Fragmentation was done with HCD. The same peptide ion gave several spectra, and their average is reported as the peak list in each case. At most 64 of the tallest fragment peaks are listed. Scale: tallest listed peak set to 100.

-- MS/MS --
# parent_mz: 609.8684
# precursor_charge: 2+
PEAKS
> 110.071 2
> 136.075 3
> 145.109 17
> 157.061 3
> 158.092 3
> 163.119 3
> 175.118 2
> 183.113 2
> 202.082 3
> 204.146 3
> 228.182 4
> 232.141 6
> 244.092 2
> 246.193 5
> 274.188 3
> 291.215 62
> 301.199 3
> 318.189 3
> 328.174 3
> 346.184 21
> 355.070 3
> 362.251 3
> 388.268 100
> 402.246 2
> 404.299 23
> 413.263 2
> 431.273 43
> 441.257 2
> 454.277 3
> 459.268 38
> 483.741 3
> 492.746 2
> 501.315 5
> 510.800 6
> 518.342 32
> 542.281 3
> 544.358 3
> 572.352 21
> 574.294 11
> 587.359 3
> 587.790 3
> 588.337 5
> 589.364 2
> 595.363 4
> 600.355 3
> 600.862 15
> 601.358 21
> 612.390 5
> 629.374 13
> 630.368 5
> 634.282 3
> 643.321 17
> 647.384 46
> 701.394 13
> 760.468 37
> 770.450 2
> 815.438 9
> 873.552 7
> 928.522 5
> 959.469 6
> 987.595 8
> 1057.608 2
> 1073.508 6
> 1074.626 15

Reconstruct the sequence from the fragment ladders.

The precursor sits at m/z 609.8684 with charge 2+, so the neutral mass is 1217.722 Da.

y series, reading in from the C-terminus, initial value water plus a proton (19.018):
y1 291.215: +272.197 = K(+144.10)
y2 404.299: +113.084 = L/I
y3 518.342: +114.043 = N
y4 647.384: +129.042 = E
y5 760.468: +113.084 = L/I
y6 873.552: +113.084 = L/I
y7 987.595: +114.043 = N
Step from the last y ion to MH+: 231.13 = S with the terminal +144.10

Stepping through the b ions from the N-terminus, beginning from a proton (1.007):
b1 232.141: +231.134 = S with the terminal +144.10
b2 346.184: +114.043 = N
b3 459.268: +113.084 = L/I
b4 572.352: +113.084 = L/I
b5 701.394: +129.042 = E
b6 815.438: +114.044 = N
b7 928.522: +113.084 = L/I
MH+ - H2O - last b ion: 272.20 = K(+144.10)

Match = (+144.10)-SNIIENIK(+144.10), mass (calc.) = 1217.722 Da. The ladders do not distinguish L from I.

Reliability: 99%
Fragment annotation: intact tag (145.11), a(1) (204.15), b(1) (232.14), int EN (244.09), y(1)-17 (274.19), y(1) (291.22), a(2) (318.19), b(2)-18 (328.17), b(2) (346.18), y(2) (404.30), a(3) (431.27), b(3)-18 (441.26), b(3) (459.27), y(3)-17 (501.32), y(3) (518.34), a(4) (544.36), b(4) (572.35), precursor-18(2+) (600.86), precursor-17(2+) (601.36), y(4)-18 (629.37), y(4)-18 13C (630.37), y(4) (647.38), b(5) (701.39), y(5) (760.47), b(6) (815.44), y(6) (873.55), b(7) (928.52), y(7) (987.60)